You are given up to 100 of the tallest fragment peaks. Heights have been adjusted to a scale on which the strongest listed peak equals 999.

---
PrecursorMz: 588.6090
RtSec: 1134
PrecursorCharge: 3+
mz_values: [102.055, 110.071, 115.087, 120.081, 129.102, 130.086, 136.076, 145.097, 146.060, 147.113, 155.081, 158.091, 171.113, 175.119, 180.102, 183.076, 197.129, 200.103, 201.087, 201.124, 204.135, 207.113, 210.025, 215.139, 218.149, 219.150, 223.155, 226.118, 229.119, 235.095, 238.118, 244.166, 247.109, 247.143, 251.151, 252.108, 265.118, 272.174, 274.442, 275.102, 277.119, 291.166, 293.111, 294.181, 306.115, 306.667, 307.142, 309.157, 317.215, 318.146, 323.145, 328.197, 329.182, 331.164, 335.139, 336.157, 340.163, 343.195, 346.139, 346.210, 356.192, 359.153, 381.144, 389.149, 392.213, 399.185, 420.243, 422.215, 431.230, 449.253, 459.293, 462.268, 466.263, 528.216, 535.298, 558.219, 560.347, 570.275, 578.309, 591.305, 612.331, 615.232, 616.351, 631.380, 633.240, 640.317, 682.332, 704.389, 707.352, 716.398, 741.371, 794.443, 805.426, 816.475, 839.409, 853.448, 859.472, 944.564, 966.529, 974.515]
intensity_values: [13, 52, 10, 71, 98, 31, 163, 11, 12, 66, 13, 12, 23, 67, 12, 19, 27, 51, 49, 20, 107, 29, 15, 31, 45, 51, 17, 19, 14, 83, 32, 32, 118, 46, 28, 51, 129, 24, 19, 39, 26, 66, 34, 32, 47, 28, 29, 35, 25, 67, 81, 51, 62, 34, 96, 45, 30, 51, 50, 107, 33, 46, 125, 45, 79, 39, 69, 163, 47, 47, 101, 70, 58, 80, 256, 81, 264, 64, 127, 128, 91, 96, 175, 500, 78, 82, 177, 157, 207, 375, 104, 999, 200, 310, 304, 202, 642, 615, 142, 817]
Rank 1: EYAETGM[+15.9949]TAYATLQAK
Confidence in the match: 99%
Modified residues: oxidation on M7; Measured neutral mass: 1762.805 Da
Peak assignments:
| m/z | ion |
|---|---|
| 794.443 | y(7)+ |
| 631.380 | y(6)+ |
| 560.347 | y(5)+ |
| 136.076 | Imm-Y |
| 966.529 | y(9)+ |
| 265.118 | a(2)+ |
| 346.210 | y(3)+ |
| 459.293 | y(4)+ |
| 129.102 | y(1)-H2O+ |
| 147.113 | y(1)+ |
| 329.182 | y(3)-NH3+ |
| 328.197 | y(3)-H2O+ |
| 346.139 | b(3)-H2O+ |
| 306.115 | internal TGM[+15.9949] |
| 218.149 | y(2)+ |
| 336.157 | a(3)+ |
| 275.102 | b(2)-H2O+ |
| 293.111 | b(2)+ |
| 130.086 | y(1)-NH3+ |
| 201.124 | y(2)-NH3+ |
| 102.055 | a(1)+ |

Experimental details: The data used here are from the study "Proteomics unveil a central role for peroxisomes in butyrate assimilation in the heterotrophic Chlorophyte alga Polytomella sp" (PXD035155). Species of origin: Polytomella sp. SAG 198.80. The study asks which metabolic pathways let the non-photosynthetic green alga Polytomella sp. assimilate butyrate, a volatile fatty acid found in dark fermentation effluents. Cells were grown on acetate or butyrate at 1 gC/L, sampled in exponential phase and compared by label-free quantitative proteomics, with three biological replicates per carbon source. Conditions of this sample: strain: SAG 198.80; material: cells; medium: HBP medium with butyrate (1 gC/L); time: exponential growth phase. Protease: trypsin. Instrument for these spectra: Q Exactive HF.